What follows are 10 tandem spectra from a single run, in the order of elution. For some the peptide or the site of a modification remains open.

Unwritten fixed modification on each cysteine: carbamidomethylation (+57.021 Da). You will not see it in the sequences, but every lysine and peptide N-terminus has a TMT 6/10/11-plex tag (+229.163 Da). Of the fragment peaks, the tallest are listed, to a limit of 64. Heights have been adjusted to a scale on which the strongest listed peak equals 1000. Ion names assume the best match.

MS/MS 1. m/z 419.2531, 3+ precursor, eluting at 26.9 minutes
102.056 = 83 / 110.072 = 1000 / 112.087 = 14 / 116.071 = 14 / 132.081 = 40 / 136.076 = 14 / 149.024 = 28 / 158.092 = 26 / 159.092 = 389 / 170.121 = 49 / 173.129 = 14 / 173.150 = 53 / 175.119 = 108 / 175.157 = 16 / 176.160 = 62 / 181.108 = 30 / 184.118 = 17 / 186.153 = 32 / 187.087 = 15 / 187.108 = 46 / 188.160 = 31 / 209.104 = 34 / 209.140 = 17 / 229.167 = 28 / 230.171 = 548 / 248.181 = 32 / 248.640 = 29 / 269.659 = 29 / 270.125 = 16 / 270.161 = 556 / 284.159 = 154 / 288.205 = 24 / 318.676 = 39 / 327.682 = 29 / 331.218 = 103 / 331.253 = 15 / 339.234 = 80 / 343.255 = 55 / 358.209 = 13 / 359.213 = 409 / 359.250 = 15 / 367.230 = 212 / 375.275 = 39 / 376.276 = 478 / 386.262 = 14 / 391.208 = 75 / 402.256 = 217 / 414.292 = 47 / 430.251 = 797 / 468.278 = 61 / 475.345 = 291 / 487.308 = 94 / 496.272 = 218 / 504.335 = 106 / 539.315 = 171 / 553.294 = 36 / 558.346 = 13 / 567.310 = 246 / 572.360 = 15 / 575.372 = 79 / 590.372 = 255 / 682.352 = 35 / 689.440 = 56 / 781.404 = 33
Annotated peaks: y1 +K at 376.276 | y2 +V at 475.345 | y3 +D at 590.372 | y4 +V at 689.440 | b1 +E at 359.213 | b2 +A at 430.251 | b3 +H at 567.310 | b3++ at 284.159 | b5 +VD at 781.404 | b5++ at 391.208 | y1-NH3 at 359.250 | y3-H2O at 572.360 | a1 at 331.218 | a2 at 402.256 | a3 at 539.315 | internal-AH-CO at 181.108 | internal-AH at 209.104 | imm E at 102.056 | imm H at 110.072 | intact tag at 230.171
Sequence: EAHVDVK (confidence 0.99)
Calculated mass: 1254.7338 Da | Error: +2.9 ppm

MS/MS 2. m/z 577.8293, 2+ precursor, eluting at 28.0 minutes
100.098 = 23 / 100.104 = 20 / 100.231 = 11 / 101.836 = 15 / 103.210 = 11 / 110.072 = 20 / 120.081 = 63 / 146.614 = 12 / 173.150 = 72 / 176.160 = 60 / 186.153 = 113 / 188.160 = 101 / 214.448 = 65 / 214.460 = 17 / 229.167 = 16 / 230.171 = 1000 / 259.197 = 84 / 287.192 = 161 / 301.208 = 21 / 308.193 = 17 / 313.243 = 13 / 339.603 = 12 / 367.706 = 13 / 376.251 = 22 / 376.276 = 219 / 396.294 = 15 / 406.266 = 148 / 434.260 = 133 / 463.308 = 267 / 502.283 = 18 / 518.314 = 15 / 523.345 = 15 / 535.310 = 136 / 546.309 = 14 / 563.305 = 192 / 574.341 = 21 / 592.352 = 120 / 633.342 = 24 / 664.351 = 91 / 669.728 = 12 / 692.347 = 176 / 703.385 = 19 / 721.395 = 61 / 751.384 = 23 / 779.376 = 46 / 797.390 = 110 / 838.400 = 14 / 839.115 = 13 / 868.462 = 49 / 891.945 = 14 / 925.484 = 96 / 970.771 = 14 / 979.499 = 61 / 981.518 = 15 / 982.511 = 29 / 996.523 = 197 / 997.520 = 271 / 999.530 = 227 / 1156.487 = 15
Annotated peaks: y1 +K at 376.276 | y2 +S at 463.308 | y7 at 868.462 | b1 +G at 287.192 | b6 at 692.347 | b7 +S at 779.376 | a1 at 259.197 | a6 at 664.351 | a7 at 751.384 | intact tag at 230.171
Sequence: GSSSGSSK (confidence 0.45); GSSGSSSK (confidence 0.45)
Another sequence also explains some of the peaks.

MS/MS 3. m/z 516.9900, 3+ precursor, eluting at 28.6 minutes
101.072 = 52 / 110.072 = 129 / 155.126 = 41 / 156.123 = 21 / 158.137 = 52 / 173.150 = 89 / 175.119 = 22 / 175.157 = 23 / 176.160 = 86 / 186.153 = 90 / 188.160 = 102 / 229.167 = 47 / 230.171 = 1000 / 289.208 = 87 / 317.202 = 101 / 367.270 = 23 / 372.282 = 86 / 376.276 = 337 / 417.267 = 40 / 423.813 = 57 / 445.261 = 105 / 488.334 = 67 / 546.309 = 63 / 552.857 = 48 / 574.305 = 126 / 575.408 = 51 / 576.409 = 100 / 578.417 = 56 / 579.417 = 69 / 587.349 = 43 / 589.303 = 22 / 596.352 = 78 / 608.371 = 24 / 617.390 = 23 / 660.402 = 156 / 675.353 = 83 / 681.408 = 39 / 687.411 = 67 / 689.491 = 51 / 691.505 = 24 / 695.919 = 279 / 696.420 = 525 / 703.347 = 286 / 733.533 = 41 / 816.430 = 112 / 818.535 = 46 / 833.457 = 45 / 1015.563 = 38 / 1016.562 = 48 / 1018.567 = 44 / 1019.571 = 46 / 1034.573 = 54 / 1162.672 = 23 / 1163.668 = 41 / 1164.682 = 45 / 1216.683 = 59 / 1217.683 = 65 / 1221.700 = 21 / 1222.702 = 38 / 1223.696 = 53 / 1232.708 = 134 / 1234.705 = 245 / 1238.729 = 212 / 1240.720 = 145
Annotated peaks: y1 +K at 376.276 | y2 +K at 733.533 | y2++ at 367.270 | y3++ +I at 423.813 | y4++ +E at 488.334 | y5++ +E at 552.857 | b1 +S at 317.202 | b2 +Q at 445.261 | b3 +E at 574.305 | b4 +E at 703.347 | b5 +I at 816.430 | b6++ +K at 587.349 | y6-NH3++ at 608.371 | a1 at 289.208 | a2 at 417.267 | a3 at 546.309 | a4 at 675.353 | imm Q at 101.072 | intact tag at 230.171
Sequence: SQEEIKK (confidence 0.75); SQEELKK (confidence 0.10)
Mass alone cannot separate the I and L versions.

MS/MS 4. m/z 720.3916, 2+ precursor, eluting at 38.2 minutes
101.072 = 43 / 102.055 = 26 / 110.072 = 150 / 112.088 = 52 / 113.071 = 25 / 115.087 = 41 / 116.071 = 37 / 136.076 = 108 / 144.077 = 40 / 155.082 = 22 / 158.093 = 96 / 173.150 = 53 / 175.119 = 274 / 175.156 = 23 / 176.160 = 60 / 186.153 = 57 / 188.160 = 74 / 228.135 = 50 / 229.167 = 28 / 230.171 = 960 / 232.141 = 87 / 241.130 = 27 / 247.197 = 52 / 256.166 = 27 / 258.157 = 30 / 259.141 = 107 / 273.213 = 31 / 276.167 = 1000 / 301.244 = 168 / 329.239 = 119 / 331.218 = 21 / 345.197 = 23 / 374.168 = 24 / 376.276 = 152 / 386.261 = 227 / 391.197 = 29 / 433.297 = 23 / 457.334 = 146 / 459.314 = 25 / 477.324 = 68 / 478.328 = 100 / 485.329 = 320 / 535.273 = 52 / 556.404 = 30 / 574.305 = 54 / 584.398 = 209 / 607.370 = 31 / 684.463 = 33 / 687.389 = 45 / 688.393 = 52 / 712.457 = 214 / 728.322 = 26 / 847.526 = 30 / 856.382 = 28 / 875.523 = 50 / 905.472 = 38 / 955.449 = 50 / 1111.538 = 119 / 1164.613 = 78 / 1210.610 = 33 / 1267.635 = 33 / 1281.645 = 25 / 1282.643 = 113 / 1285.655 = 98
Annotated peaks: y1 +R at 175.119 | y2 +T at 276.167 | y3 +D at 391.197 | y6 +YSS at 728.322 | y7 +Q at 856.382 | y8 +V at 955.449 | y10 +GV at 1111.538 | b1 +V at 329.239 | b2 +G at 386.261 | b3 +V at 485.329 | b4 +V at 584.398 | b5 +Q at 712.457 | b6 +Y at 875.523 | b9 +SSD at 1164.613 | y1-NH3 at 158.093 | y2-H2O at 258.157 | y2-NH3 at 259.141 | y3-NH3 at 374.168 | a1 at 301.244 | a3 at 457.334 | a4 at 556.404 | a5 at 684.463 | a6 at 847.526 | internal-VQ at 228.135 | internal-GVV at 256.166 | imm Q at 101.072 | imm R-NH3 at 112.088 | imm Y at 136.076 | intact tag at 230.171
Sequence: VGVVQYSSDTR (confidence 0.99)
Calculated mass: 1438.7619 Da | Error: +4.7 ppm | From protein: Collagen alpha-1(XII) chain (Col12a1, Q60847) | Location: 179-189 | Organism: Mus musculus

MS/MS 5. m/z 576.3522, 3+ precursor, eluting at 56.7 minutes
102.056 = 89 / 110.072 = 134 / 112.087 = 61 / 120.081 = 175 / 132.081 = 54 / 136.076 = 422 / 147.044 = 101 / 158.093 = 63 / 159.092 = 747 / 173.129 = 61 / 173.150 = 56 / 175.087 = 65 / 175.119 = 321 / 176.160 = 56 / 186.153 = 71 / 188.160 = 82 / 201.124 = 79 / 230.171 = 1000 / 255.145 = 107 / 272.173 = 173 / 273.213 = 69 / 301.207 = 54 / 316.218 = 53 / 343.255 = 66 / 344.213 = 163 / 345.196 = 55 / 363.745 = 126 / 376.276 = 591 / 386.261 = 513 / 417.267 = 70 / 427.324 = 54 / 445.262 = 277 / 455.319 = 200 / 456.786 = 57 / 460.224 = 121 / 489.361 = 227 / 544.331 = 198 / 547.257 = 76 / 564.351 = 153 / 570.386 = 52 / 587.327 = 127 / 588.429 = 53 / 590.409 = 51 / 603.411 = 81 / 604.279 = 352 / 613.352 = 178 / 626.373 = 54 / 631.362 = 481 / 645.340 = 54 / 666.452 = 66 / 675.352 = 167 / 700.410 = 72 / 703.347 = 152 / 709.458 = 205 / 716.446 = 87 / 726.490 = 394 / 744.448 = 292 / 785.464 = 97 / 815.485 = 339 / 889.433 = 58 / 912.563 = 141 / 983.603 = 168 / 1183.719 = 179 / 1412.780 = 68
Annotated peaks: y1 +R at 175.119 | y2 +P at 272.173 | y4 +PK at 726.490 | y4++ at 363.745 | y5 +W at 912.563 | y5++ at 456.786 | y6 +A at 983.603 | y8 +SL at 1183.719 | b1 +N at 344.213 | b2 +T at 445.262 | b3 +V at 544.331 | b4 +S at 631.362 | b5 +L at 744.448 | b6 +A at 815.485 | y1-NH3 at 158.093 | y2-NH3 at 255.145 | y4-NH3 at 709.458 | b4-H2O at 613.352 | a1 at 316.218 | a2 at 417.267 | internal-TV-CO at 173.129 | internal-TV at 201.124 | internal-PK-CO at 427.324 | internal-PK at 455.319 | imm R-NH3 at 112.087 | imm W at 159.092 | intact tag at 230.171
Sequence: NTVSLAWPKPR (confidence 0.99)
Calculated mass: 1726.0296 Da | Error: +3.0 ppm | From protein: Titin (Ttn, A2ASS6) | Location: 22768-22778 | Organism: Mus musculus

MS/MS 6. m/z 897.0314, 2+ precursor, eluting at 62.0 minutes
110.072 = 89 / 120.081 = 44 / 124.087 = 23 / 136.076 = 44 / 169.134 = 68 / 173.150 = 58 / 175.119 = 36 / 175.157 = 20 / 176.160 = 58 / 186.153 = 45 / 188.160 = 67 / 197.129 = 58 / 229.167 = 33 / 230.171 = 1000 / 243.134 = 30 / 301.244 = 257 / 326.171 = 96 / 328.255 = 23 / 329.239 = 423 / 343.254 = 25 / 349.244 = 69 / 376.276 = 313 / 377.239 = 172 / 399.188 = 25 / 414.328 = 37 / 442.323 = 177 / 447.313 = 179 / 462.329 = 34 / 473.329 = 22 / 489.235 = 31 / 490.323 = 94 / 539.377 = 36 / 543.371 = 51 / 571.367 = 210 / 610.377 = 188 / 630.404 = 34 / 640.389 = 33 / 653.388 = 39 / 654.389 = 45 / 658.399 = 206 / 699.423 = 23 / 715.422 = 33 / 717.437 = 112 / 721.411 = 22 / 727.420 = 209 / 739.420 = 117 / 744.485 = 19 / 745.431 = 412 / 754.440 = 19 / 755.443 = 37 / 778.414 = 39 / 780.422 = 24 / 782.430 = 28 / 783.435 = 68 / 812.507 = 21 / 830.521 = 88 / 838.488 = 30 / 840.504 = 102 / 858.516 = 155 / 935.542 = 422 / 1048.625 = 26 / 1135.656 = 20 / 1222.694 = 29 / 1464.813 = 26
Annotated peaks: y1 +K at 376.276 | y2 +A at 447.313 | y3 +Y at 610.377 | y4 +E at 739.420 | y5 +V at 838.488 | y6 +P at 935.542 | y7 +I at 1048.625 | y8 +S at 1135.656 | y9 +S at 1222.694 | y11 +IE at 1464.813 | b1 +V at 329.239 | b2 +I at 442.323 | b3 +E at 571.367 | b4 +S at 658.399 | b5 +S at 745.431 | b6 +I at 858.516 | y4-H2O at 721.411 | b4-H2O at 640.389 | b5-H2O at 727.420 | b6-H2O at 840.504 | a1 at 301.244 | a2 at 414.328 | a3 at 543.371 | a4 at 630.404 | a5 at 717.437 | a6 at 830.521 | internal-PV-CO at 169.134 | internal-PV at 197.129 | internal-IE at 243.134 | internal-PVE at 326.171 | internal-PVEY at 489.235 | imm Y at 136.076 | intact tag at 230.171
Sequence: VIESSIPVEYAK (confidence 0.99)
Calculated mass: 1792.0388 Da | Error: +5.3 ppm | From protein: Tudor domain-containing protein 3 (Tdrd3, Q91W18) | Location: 635-646 | Organism: Mus musculus

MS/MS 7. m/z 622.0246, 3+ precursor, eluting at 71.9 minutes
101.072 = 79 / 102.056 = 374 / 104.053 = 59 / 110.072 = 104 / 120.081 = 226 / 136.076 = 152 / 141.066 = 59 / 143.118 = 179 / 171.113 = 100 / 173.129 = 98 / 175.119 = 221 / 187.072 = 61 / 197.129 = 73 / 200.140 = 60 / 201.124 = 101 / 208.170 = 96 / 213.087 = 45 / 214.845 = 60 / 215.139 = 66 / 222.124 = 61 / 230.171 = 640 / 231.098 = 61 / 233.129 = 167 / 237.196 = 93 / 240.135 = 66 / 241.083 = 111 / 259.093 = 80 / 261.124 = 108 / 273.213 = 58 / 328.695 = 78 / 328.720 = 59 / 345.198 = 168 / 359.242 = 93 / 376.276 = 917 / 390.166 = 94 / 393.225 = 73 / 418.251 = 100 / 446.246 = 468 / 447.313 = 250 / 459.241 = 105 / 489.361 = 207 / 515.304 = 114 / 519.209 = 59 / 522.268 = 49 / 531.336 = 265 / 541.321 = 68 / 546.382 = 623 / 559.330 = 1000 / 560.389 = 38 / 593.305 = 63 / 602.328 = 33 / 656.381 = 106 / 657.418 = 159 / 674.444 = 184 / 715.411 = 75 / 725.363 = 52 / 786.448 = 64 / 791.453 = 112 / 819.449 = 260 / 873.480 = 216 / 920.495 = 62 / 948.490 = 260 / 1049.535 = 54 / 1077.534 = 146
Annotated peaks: y1 +K at 376.276 | y2 +L at 489.361 | y3 +G at 546.382 | y4 +Q at 674.444 | b1 +D at 345.198 | b2 +T at 446.246 | b3 +L at 559.330 | b4 +P at 656.381 | b5 +Y at 819.449 | b6 +E at 948.490 | b7 +E at 1077.534 | y4-NH3 at 657.418 | b3-H2O at 541.321 | a2 at 418.251 | a3 at 531.336 | a5 at 791.453 | a6 at 920.495 | a7 at 1049.535 | internal-GL-CO at 143.118 | internal-GL at 171.113 | internal-TL-H2O at 197.129 | internal-TL at 215.139 | internal-EE-CO at 231.098 | internal-PY-CO at 233.129 | internal-EE-H2O at 241.083 | internal-EE at 259.093 | internal-PY at 261.124 | internal-PYE at 390.166 | internal-PYEE at 519.209 | imm Q at 101.072 | imm E at 102.056 | imm Y at 136.076 | intact tag at 230.171
Sequence: DTLPYEELQGLK (confidence 0.99)
Calculated mass: 1863.0395 Da | Error: +6.7 ppm | From protein: Serine/threonine-protein kinase Nek9 (Nek9, Q8K1R7) | Location: 848-859 | Organism: Mus musculus

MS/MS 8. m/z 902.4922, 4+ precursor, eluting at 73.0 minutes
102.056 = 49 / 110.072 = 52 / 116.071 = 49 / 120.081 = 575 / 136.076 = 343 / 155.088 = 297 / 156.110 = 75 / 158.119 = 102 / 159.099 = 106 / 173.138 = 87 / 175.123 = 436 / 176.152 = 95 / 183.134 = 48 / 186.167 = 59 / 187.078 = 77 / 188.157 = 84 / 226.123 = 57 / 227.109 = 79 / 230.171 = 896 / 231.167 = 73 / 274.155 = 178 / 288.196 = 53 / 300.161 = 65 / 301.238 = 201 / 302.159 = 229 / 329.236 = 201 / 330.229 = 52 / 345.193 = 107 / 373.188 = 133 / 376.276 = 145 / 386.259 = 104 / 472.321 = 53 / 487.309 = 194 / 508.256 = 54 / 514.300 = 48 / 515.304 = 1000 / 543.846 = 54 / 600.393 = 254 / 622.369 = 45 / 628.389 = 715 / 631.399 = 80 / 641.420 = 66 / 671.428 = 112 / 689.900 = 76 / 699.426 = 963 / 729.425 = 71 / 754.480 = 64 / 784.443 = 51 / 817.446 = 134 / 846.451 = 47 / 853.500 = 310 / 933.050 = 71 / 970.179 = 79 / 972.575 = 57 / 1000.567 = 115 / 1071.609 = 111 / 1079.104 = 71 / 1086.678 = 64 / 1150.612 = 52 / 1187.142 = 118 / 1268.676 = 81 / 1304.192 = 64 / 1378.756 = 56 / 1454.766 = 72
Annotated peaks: y4 at 472.321 | y6 +EQ at 729.425 | y7 +K at 1086.678 | y7++ at 543.846 | y9++ +YE at 689.900 | y11++ +KE at 933.050 | y11+++ at 622.369 | y13++ +YE at 1079.104 | y15++ +SE at 1187.142 | y16++ +Y at 1268.676 | y17++ +A at 1304.192 | y20++ +PGF at 1454.766 | y20+++ at 970.179 | b1 +V at 329.236 | b2 +G at 386.259 | b3 +E at 515.304 | b4 +I at 628.389 | b5 +A at 699.426 | b7 +PG at 853.500 | b8 +F at 1000.567 | b9 +A at 1071.609 | a3 at 487.309 | a4 at 600.393 | a5 at 671.428 | a8 at 972.575 | internal-APGF at 373.188 | imm E at 102.056 | imm F at 120.081 | imm Y at 136.076 | intact tag at 230.171
Sequence: VGEIAPGFAYSEYEKEYEKEQALIR (confidence 0.99)
Calculated mass: 3605.9226 Da | Error: +4.7 ppm | From protein: Titin (Ttn, A2ASS6) | Location: 1204-1228 | Organism: Mus musculus

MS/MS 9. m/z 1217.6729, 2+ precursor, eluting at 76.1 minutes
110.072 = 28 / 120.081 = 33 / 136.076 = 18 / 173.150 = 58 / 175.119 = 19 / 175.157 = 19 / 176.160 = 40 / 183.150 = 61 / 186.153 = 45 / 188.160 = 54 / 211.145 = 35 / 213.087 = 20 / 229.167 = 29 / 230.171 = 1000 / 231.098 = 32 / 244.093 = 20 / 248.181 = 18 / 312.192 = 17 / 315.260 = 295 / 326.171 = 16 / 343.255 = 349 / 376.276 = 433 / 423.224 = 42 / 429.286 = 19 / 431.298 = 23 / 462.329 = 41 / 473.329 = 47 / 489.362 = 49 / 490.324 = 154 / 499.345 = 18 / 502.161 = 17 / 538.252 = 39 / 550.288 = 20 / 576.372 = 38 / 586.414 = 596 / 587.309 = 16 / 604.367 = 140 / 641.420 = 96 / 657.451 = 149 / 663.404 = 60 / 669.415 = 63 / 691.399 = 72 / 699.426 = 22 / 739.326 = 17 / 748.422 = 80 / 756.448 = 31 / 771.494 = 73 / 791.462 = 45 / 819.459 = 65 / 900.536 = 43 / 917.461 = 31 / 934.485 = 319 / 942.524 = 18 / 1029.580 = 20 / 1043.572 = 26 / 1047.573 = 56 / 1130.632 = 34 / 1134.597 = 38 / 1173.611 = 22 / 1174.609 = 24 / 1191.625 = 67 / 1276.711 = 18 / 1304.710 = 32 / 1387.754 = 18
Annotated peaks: y1 +K at 376.276 | y2 +L at 489.362 | y3 +P at 586.414 | y4 +A at 657.451 | y5 +N at 771.494 | y6 +E at 900.536 | y7 +E at 1029.580 | y8 +T at 1130.632 | y11 +SGI at 1387.754 | b1 +I at 343.255 | b2 +F at 490.324 | b3 +N at 604.367 | b4 +S at 691.399 | b5 +G at 748.422 | b6 +A at 819.459 | b7 +D at 934.485 | b8 +L at 1047.573 | b9 +S at 1134.597 | b10 +G at 1191.625 | b11 +I at 1304.710 | b7-NH3 at 917.461 | b10-H2O at 1173.611 | a1 at 315.260 | a2 at 462.329 | a3 at 576.372 | a4 at 663.404 | a6 at 791.462 | a11 at 1276.711 | internal-PL-CO at 183.150 | internal-PL at 211.145 | internal-TE-H2O at 213.087 | internal-TE at 231.098 | internal-EN at 244.093 | imm F at 120.081 | intact tag at 230.171 | b10-H2O isotope at 1174.609
Sequence: IFNSGADLSGITEENAPLK (confidence 0.99)
Calculated mass: 2433.3157 Da | Error: +6.4 ppm | From protein: Alpha-1-antitrypsin 1-5 (Serpina1e, Q00898) | Location: 329-347 | Organism: Mus musculus

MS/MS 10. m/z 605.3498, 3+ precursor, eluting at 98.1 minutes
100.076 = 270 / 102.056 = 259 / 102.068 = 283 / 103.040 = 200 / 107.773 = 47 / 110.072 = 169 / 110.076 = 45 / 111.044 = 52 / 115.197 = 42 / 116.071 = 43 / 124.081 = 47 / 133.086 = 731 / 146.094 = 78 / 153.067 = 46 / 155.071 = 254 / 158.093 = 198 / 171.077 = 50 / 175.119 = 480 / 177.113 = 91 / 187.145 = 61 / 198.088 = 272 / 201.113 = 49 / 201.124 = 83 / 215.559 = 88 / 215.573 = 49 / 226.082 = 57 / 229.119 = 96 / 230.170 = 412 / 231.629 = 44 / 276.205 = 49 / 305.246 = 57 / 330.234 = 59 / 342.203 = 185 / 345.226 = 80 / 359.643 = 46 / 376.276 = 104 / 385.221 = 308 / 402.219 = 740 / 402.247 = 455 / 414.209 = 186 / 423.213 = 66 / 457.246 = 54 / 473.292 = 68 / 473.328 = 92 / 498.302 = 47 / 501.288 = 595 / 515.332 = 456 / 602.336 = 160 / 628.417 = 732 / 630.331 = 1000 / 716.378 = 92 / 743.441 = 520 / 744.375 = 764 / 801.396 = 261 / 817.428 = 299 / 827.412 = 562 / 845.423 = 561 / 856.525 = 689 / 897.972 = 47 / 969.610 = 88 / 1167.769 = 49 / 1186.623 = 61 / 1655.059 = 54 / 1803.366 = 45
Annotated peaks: y1 +R at 175.119 | y3 +GL at 345.226 | y4 +G at 402.247 | y5 +L at 515.332 | y6 +I at 628.417 | y7 +D at 743.441 | y8 +L at 856.525 | y9 +I at 969.610 | b2 +GD at 402.219 | b3 +V at 501.288 | b4 +E at 630.331 | b5 +N at 744.375 | b6 +T at 845.423 | b9 +ILD at 1186.623 | y1-NH3 at 158.093 | y4-NH3 at 385.221 | y5-NH3 at 498.302 | b6-H2O at 827.412 | a3 at 473.292 | a4 at 602.336 | a5 at 716.378 | a6 at 817.428 | internal-VE-CO at 201.124 | internal-VE at 229.119 | internal-ILD at 342.203 | imm E at 102.056 | intact tag at 230.170
Sequence: GDVENTILDILGGLR (confidence 0.99)
Calculated mass: 1813.0148 Da | Error: +7.0 ppm | From protein: GMP reductase 1 (Gmpr, Q9DCZ1) | Location: 299-313 | Organism: Mus musculus

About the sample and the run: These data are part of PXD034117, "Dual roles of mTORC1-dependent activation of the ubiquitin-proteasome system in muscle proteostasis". This one is from Mus musculus. Proteolysis was carried out with trypsin. Instrument = Q Exactive HF.